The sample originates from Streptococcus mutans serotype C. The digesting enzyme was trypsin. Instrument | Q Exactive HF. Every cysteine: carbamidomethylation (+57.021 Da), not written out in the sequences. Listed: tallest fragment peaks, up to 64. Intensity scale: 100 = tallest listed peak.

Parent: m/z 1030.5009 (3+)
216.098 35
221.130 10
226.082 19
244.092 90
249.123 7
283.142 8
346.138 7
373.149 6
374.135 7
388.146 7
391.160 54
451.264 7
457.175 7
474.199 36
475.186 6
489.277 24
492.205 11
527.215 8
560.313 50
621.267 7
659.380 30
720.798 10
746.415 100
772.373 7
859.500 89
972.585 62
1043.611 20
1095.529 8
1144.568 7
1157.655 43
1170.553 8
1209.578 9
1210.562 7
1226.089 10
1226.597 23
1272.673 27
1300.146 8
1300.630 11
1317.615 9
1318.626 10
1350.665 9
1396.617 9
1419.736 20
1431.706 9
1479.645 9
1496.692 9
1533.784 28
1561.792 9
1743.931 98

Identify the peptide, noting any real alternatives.
NEFTFYDEDGKPINFDNALLSVASLNR - 99%

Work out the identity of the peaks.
[(216.098, "a2+"), (226.082, "b2-H2O+"), (244.092, "b2+"), (249.123, "internal FT"), (373.149, "b3-H2O+"), (374.135, "b3-NH3+"), (391.160, "b3+"), (474.199, "b4-H2O+"), (475.186, "b4-NH3+"), (489.277, "y4+"), (492.205, "b4+"), (560.313, "y5+"), (621.267, "b5-H2O+"), (659.380, "y6+"), (746.415, "y7+"), (859.500, "y8+"), (972.585, "y9+"), (1043.611, "y10+"), (1144.568, "y21++"), (1157.655, "y11+"), (1226.089, "y22++"), (1226.597, "y22++ 13C"), (1272.673, "y12+"), (1419.736, "y13+"), (1533.784, "y14+"), (1743.931, "y16+")]
Probably co-isolated: LQMDLLGHDFFIYTDANDNTTNVLYR/3 at m/z 1030.49, with y3+ 451.264, b10+ 1170.553, y10+ 1209.578, b11+ 1317.615, y13+ 1496.692